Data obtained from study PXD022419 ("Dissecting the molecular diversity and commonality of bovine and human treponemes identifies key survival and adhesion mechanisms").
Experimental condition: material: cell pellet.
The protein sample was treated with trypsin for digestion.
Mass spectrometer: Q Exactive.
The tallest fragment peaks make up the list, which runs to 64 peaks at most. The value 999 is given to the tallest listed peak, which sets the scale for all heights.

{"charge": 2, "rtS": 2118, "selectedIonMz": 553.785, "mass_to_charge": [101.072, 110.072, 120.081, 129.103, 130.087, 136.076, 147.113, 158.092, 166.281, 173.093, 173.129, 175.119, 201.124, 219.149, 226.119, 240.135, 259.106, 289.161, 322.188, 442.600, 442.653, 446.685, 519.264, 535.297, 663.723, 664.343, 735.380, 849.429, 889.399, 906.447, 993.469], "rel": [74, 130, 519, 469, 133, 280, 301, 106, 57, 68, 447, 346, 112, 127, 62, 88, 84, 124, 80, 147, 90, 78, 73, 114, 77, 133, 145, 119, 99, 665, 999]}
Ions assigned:
120.081  immonium F
158.092  y1-NH3
173.129  a2
175.119  y1
201.124  b2
240.135  b3-H2O
259.106  int SGN
322.188  y2
535.297  y4
664.343  y5
735.380  y6
849.429  y7
906.447  y8
993.469  y9
Putative peptide: ISGNAENVFR
Confidence in the match: confident, 99%
Modifications: none | Formula: C47H75N15O16 | Calculated monoisotopic mass: 1105.5516 Da | Share of listed intensity explained: 62% | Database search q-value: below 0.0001 | Neutral mass: 1105.555 Da | Order not fixed by the main ion series: N7-V8